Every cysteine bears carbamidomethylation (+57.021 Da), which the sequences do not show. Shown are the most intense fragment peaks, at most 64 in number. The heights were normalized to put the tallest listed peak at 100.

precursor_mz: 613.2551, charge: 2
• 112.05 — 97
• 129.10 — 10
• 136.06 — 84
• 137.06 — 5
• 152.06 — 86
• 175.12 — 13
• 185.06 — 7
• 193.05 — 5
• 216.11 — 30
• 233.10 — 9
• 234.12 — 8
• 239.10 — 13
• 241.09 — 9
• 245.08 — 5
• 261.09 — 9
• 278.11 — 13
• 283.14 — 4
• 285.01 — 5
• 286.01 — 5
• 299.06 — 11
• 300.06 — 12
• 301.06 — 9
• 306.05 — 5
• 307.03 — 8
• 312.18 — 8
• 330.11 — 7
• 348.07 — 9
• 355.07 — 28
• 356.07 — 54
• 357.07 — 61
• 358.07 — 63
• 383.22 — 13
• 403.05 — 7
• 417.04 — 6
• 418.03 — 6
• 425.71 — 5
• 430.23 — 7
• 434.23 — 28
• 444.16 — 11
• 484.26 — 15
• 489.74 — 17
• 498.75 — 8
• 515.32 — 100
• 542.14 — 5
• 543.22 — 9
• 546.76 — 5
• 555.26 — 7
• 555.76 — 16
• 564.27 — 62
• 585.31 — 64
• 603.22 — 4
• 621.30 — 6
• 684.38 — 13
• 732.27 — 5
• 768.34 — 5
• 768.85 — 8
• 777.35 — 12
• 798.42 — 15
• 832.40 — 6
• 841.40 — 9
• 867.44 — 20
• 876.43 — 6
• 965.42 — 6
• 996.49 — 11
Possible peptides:
* MES(+79.97)NVTTAHR 0.99
Formula: C45H77N16O20PS; Calculated monoisotopic mass: 1224.4958 Da; Error: -0.2 ppm; Precursor neutral mass: 1224.496 Da
Marked peaks: y1 (175.12); y2 (312.18); y3 (383.22); y4 (484.26); y5 (585.31); y6 (684.38); y7 (798.42); y8 (965.42); b2 (261.09); y8-H3PO4 (867.44); y8-H3PO4 2+ (434.23); y9-H3PO4 (996.49); y9-H3PO4 2+ (498.75); b3-H3PO4 (330.11); b4-H3PO4 (444.16); b5-H3PO4 (543.22); a2 (233.10); precursor-H3PO4 2+ (564.27)

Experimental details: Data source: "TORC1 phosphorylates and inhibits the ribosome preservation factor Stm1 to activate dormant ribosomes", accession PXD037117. The study covers Saccharomyces cerevisiae and Homo sapiens. Recorded for this sample: extract: phosphopeptides (Fe(III)-IMAC enrichment). Source instrument: Orbitrap Fusion Lumos.